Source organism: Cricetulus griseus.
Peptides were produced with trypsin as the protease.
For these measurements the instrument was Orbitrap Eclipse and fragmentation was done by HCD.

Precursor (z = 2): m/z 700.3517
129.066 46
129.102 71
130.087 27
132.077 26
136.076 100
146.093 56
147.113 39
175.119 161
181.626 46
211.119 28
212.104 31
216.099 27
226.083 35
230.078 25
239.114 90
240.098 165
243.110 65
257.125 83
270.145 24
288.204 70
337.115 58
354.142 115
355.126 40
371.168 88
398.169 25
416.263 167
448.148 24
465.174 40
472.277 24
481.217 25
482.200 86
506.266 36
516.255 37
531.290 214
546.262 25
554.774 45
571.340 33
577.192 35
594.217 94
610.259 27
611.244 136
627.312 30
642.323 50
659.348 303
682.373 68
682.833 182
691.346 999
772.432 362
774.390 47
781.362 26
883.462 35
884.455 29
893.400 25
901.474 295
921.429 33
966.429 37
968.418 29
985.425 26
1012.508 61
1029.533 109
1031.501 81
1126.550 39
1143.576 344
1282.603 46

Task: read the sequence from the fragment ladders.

From precursor m/z 700.3517 and charge 2+, the neutral mass comes to 1398.689 Da.

y ladder, starting at 19.018 for water plus a proton, read from the C-terminus:
y1 175.119: +156.101 = R
y2 288.204: +113.085 = L/I
y3 416.263: +128.059 = Q
y4 531.290: +115.027 = D
y5 659.348: +128.058 = Q
y6 772.432: +113.084 = L/I
y7 901.474: +129.042 = E
y8 1029.533: +128.059 = Q
y9 1143.576: +114.043 = N
What remains between the final y ion and the whole peptide (MH+)? 256.12 = tentatively Q + Q

b series from the N-terminal end, starting value H+ (1.007):
b2 257.125: +256.118 = tentatively Q + Q
b3 371.168: +114.043 = N

These steps get as far as <256.118>NQELQDQLR, leaving the gaps open. L stands for leucine or isoleucine, which have the same mass.

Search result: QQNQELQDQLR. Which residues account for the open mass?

QQ weighs 256.117, for the gap of 256.118.
Calculated mass 1398.685 Da; observed 1398.689 Da.

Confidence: very high
Fragment assignments:
  175.119 y1
  288.204 y2
  416.263 y3
  531.290 y4
  659.348 y5
  772.432 y6
  901.474 y7
  1029.533 y8
  1143.576 y9
  257.125 b2
  371.168 b3
  642.323 y5-NH3
  883.462 y7-H2O
  884.455 y7-NH3
  1012.508 y8-NH3
  506.266 y8-H2O++
  1126.550 y9-NH3
  627.312 y10-H2O++
  239.114 b2-H2O
  240.098 b2-NH3
  354.142 b3-NH3
  481.217 b4-H2O
  482.200 b4-NH3
  610.259 b5-H2O
  611.244 b5-NH3
  966.429 b8-H2O
  691.346 precursor-H2O++
  243.110 internal QN